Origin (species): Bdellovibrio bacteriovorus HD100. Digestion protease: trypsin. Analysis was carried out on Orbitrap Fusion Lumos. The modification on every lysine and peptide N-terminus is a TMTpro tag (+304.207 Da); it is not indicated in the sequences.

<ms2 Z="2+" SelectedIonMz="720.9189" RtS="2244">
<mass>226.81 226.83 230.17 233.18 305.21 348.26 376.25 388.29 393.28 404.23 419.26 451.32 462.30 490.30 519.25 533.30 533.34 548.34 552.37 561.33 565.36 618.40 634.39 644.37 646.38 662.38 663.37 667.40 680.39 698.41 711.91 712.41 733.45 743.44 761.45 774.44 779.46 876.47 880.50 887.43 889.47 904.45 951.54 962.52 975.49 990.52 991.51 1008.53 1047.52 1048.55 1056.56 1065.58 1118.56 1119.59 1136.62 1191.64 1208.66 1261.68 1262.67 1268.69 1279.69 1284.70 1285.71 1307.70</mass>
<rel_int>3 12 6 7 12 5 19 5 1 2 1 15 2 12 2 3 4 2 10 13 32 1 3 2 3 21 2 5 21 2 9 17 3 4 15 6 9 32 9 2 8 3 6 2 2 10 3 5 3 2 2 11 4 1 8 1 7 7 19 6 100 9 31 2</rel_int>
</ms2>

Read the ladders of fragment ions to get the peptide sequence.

A precursor at m/z 720.9189 with charge 2+ means a neutral mass of 1439.823 Da.

From a start of water plus a proton (19.018), the y ions read from the C-terminal end:
y1 451.32: +432.30 = K(+304.21)
y2 565.36: +114.04 = N
y3 680.39: +115.03 = D
y4 779.46: +99.07 = V
y5 880.50: +101.04 = T
y6 951.54: +71.04 = A
y7 1065.58: +114.04 = N
MH+ exceeds the last y ion by 375.25, corresponding to A with the terminal +304.21

Take a proton (1.007) as the start and read the b series from the N-terminus:
b1 376.25: +375.24 = A with the terminal +304.21
b2 490.30: +114.05 = N
b3 561.33: +71.03 = A
b4 662.38: +101.05 = T
b5 761.45: +99.07 = V
b6 876.47: +115.02 = D
b7 990.52: +114.05 = N
From: last b ion; to: whole peptide (MH+ - H2O); difference: 432.30 = K(+304.21)

The matched sequence, ANATVDNK, has a theoretical mass of 1439.823 Da.

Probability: 99%
Fragment ions:
ion	m/z
y1	451.32
y2	565.36
y3	680.39
y4	779.46
y5	880.50
y6	951.54
y7	1065.58
y7++	533.30
b1	376.25
b2	490.30
b3	561.33
b4	662.38
b5	761.45
b6	876.47
b7	990.52
y2-NH3	548.34
y7-NH3	1048.55
b4-H2O	644.37
b5-H2O	743.44
a1	348.26
a2	462.30
a3	533.34
a4	634.39
a5	733.45
a7	962.52
precursor-H2O++	711.91
precursor-NH3++	712.41
tag ion	305.21